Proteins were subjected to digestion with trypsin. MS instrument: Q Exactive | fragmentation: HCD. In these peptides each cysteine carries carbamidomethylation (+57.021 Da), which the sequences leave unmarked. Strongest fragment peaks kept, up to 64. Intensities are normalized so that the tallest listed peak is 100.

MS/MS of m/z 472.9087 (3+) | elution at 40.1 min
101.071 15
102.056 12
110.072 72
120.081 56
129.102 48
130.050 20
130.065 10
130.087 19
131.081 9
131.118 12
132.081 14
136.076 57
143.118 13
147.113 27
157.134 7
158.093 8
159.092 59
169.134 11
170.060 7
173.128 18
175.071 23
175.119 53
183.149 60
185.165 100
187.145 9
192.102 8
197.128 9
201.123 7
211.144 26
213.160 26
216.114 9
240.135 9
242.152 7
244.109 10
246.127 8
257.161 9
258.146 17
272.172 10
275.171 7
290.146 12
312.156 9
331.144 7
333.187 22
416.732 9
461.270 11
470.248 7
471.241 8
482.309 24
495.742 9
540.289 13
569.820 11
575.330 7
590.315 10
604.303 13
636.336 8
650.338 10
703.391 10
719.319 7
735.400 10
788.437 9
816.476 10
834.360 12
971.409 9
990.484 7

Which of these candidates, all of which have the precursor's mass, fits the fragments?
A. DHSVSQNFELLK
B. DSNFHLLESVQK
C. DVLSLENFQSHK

Answer: B

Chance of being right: 0.99
Peak labels:
m/z 101.071: imm. Q
m/z 102.056: imm. E
m/z 110.072: imm. H
m/z 120.081: imm. F
m/z 129.102: y1-H2O
m/z 130.087: y1-NH3
m/z 147.113: y1
m/z 175.071: a2
m/z 257.161: y2-H2O
m/z 258.146: y2-NH3
m/z 275.171: y2
m/z 461.270: y4
m/z 590.315: y5
m/z 703.391: y6
m/z 816.476: y7